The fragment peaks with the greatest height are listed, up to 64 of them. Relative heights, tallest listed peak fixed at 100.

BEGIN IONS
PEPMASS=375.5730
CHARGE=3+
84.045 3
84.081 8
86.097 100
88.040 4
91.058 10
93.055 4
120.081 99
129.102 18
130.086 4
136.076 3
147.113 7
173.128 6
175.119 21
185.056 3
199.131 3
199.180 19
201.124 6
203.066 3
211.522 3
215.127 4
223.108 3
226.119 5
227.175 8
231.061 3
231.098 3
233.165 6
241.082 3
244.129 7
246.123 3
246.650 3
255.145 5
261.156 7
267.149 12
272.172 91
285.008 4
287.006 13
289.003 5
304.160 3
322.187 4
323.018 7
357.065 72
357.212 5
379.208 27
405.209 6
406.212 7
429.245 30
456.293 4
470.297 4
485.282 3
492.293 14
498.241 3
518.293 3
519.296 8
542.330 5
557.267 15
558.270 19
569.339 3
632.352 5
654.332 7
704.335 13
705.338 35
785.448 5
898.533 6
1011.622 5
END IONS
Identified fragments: {"84.081": "K-NH3 immonium", "86.097": "L/I immonium", "88.040": "D immonium", "129.102": "y1-H2O", "130.086": "y1-NH3", "147.113": "y1", "199.180": "a2", "215.127": "y4²⁺", "227.175": "b2", "244.129": "y2-NH3", "261.156": "y2", "357.212": "int LDK", "429.245": "y4", "470.297": "int LLDK", "542.330": "y5", "785.448": "y7", "898.533": "y8", "1011.622": "y9"}
Assignment: ILLDKIPANK - 99%
Elemental formula: C52H93N13O14
Theoretical neutral mass: 1123.6965 Da
Precursor mass error: +0.6 ppm
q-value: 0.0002
Species: Candidatus Nitrosocaldus
Observed mass: 1123.697 Da
Residues whose order the peaks leave open: D4-K5, P7-A8

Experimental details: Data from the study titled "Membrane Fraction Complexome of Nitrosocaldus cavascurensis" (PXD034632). Species sampled: Candidatus Nitrosocaldus cavascurensis. Sample details: material: cell membrane fraction; medium: freshwater medium with 1 mM ammonium chloride and 1 mM pyruvate; setting: bioreactor batch culture at 68 °C, pH 7.0; extract: n-dodecyl-beta-D-maltoside solubilized membrane proteins, blue-native PAGE gel bands. Protein cleavage by trypsin. Measured on Q Exactive HF. Fragment peaks have been charge-reduced to 1+ wherever their charge could be determined.